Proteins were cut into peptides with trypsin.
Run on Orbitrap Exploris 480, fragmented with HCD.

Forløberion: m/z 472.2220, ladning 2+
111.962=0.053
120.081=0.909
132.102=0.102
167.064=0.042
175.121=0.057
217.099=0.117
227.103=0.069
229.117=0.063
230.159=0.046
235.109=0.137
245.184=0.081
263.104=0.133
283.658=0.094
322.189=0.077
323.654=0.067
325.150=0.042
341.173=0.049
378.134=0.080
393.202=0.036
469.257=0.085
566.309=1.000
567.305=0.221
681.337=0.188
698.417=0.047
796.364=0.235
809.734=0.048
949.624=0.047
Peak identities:
F immonium	120.081
y1	175.121
a2	235.109
b2	263.104
y4 2+	283.658
y2	322.189
y5 2+	341.173
b3	378.134
y3	469.257
y4	566.309
y5	681.337
y6	796.364
Hits:
1. FDDPFFR | secure
Modifications: none; Theoretical neutral mass: 942.4236 Da; Matched intensity: 74%; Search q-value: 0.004; Specificity: one end was not made by the enzyme